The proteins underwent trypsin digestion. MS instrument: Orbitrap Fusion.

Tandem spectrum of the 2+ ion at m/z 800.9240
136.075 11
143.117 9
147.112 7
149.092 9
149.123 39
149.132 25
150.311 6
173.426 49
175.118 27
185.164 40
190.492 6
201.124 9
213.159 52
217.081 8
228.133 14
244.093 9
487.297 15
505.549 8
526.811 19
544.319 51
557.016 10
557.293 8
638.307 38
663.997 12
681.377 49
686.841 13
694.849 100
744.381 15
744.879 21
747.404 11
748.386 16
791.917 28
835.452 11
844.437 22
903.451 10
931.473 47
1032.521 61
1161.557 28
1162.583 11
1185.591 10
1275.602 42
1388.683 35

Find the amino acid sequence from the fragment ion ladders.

Precursor neutral mass is 1599.833 Da (m/z 800.9240, charge state 2+).

Reading the y ions from the C-terminus, with water plus a proton (19.018) as the start:
y1 175.118: +156.100 = R
y? 487.297: +312.179 = a gap, not read here
y? 544.319: +57.022 = G
y? 681.377: +137.058 = H
y? 844.437: +163.060 = Y
y? 931.473: +87.036 = S
y? 1032.521: +101.048 = T
y? 1161.557: +129.036 = E
y? 1275.602: +114.045 = N
y? 1388.683: +113.081 = L/I
Last y ion to MH+: 212.16 = a gap that could be L/I + V

b series from the N-terminal end, starting value H+ (1.007):
b2 213.159: +212.152 = a gap that could be L/I + V
b? 1185.591: +972.432 = a gap, not read here

Across the two ladders, b 1185.591 to the complement of y 487.297: 71.04 = A
Across the two ladders, b 1185.591 to the complement of y 175.118: 241.14 = a gap that could be L/I + Q

That gives [gap 212.152]LNETSYHGA[gap 241.14]R; these steps do not settle the rest. Any L could be I.

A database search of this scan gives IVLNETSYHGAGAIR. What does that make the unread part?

The gap of 212.152 is IV, calculated 212.152.
The gap of 241.14 is GAI, calculated 241.143.
The peptide's calculated mass is 1599.837 Da.

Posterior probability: 0.99
Peak labels:
136.075 → Imm-Y
175.118 → y1
185.164 → a2
213.159 → b2
228.133 → int LN
244.093 → int NE
487.297 → y5
544.319 → y6
638.307 → y12++
681.377 → y7
694.849 → y13++
744.381 → y14++
744.879 → y14++ isotope
791.917 → p-H2O++
844.437 → y8
903.451 → b8-NH3
931.473 → y9
1032.521 → y10
1161.557 → y11
1185.591 → b11
1275.602 → y12
1388.683 → y13